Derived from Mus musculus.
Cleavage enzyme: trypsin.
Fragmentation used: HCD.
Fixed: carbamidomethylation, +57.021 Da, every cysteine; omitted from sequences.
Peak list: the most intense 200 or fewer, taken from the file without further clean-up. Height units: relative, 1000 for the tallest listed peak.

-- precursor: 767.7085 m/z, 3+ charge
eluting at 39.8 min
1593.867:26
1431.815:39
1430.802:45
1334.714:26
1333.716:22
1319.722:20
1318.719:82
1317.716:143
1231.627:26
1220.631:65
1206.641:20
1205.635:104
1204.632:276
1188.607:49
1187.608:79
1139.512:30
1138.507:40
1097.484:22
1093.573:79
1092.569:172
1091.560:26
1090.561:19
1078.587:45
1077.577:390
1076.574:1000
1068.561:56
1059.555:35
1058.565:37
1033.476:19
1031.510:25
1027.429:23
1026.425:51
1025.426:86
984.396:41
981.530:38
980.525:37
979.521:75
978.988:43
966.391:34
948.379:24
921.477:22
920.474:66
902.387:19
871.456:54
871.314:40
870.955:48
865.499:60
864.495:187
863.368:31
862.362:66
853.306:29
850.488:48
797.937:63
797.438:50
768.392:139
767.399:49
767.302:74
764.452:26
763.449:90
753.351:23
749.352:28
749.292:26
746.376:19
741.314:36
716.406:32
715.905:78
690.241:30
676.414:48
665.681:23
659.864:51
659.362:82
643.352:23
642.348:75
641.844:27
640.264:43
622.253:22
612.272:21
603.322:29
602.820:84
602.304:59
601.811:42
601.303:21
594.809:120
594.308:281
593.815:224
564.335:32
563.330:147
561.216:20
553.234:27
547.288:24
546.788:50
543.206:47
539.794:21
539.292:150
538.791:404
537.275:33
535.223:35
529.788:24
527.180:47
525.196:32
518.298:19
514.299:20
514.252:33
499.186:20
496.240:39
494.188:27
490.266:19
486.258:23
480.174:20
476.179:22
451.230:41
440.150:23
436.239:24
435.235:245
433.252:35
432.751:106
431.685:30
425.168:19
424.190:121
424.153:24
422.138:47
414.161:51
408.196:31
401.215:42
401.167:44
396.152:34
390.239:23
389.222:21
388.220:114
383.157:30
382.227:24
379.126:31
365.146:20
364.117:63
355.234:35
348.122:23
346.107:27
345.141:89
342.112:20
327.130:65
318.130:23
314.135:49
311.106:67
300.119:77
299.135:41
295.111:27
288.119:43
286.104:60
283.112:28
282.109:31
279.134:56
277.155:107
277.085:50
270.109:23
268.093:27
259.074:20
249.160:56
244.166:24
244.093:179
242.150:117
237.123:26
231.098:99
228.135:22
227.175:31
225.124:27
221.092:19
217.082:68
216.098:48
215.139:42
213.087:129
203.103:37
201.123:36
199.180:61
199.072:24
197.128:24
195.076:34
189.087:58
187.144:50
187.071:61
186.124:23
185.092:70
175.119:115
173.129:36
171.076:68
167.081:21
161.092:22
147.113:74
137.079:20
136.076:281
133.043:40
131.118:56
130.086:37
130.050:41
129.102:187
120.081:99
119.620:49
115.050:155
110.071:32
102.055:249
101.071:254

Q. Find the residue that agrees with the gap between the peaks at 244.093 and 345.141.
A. The match is threonine (T): gap 101.048, residue mass 101.048.

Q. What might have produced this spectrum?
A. GGETSEM[Oxidation]YLIQPDTSIKPYR (99%)

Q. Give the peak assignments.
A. 175.119 y1; 435.235 y3; 563.330 y4; 676.414 y5; 763.449 y6; 382.227 y6++; 864.495 y7; 432.751 y7++; 979.521 y8; 490.266 y8++; 1076.574 y9; 538.791 y9++; 1204.632 y10; 602.820 y10++; 1317.716 y11; 659.362 y11++; 1430.802 y12; 715.905 y12++; 1593.867 y13; 797.438 y13++; 870.955 y14++; 978.988 y16++; 115.050 b2; 244.093 b3; 345.141 b4; 561.216 b6; 871.314 b8; 984.396 b9; 1097.484 b10; 1058.565 y9-H2O; 1059.555 y9-NH3; 529.788 y9-H2O++; 1187.608 y10-NH3; 593.815 y10-H2O++; 594.308 y10-NH3++; 327.130 b4-H2O; 414.161 b5-H2O; 543.206 b6-H2O; 690.241 b7-H2O; 853.306 b8-H2O; 966.391 b9-H2O; 216.098 a3; 746.376 precursor-CH4SO+++; 161.092 internal TS-CO; 171.076 internal TS-H2O; 173.129 internal SI-CO; 185.092 internal PD-CO; 187.071 internal GE; 189.087 internal TS; 199.072 internal SE-H2O; 199.180 internal LI-CO; 201.123 internal SI; 203.103 internal ET-CO; 213.087 internal PD; 217.082 internal SE; 227.175 internal LI; 231.098 internal ET; 242.150 internal IQ; 249.160 internal YL-CO; 259.074 internal EM[Oxidation]-H2O; 270.109 internal GET-H2O; 277.085 internal EM[Oxidation]; 277.155 internal YL; 283.112 internal M[Oxidation]Y-CO; 288.119 internal GET; 300.119 internal ETS-H2O; 311.106 internal M[Oxidation]Y; 314.135 internal PDT; 318.130 internal ETS; 346.107 internal SEM[Oxidation]-H2O; 355.234 internal LIQ; 364.117 internal SEM[Oxidation]; 390.239 internal YLI; 401.167 internal PDTS; 422.138 internal EM[Oxidation]Y-H2O; 424.190 internal M[Oxidation]YL; 440.150 internal EM[Oxidation]Y; 514.252 internal PDTSI; 518.298 internal YLIQ; 527.180 internal SEM[Oxidation]Y; 537.275 internal M[Oxidation]YLI; 553.234 internal EM[Oxidation]YL; 642.348 internal PDTSIK; 101.071 Q immonium; 102.055 E immonium; 136.076 Y immonium; 137.079 Y immonium iso1; 433.252 y7++ iso1; 436.239 y3 iso1; 539.292 y9++ iso1; 539.794 y9++ iso2; 564.335 y4 iso1; 594.809 y10-NH3++ iso1; 603.322 y10++ iso1; 643.352 internal PDTSIK iso1; 659.864 y11++ iso1; 716.406 y12++ iso1; 764.452 y6 iso1; 797.937 y13++ iso1; 865.499 y7 iso1; 871.456 y14++ iso1; 980.525 y8 iso1; 981.530 y8 iso2; 1077.577 y9 iso1; 1078.587 y9 iso2; 1188.607 y10-NH3 iso1; 1205.635 y10 iso1; 1206.641 y10 iso2; 1318.719 y11 iso1; 1319.722 y11 iso2; 1431.815 y12 iso1

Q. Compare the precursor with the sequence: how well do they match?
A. The m/z should be 767.7071 in theory, so the error is +1.8 ppm.

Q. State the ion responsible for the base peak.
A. At m/z 1076.574: y9, corresponding to the last 9 residues (PDTSIKPYR), charge 1+.

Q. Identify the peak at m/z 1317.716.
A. m/z 1317.716 corresponds to y11, i.e. the last 11 residues (IQPDTSIKPYR), charge 1+.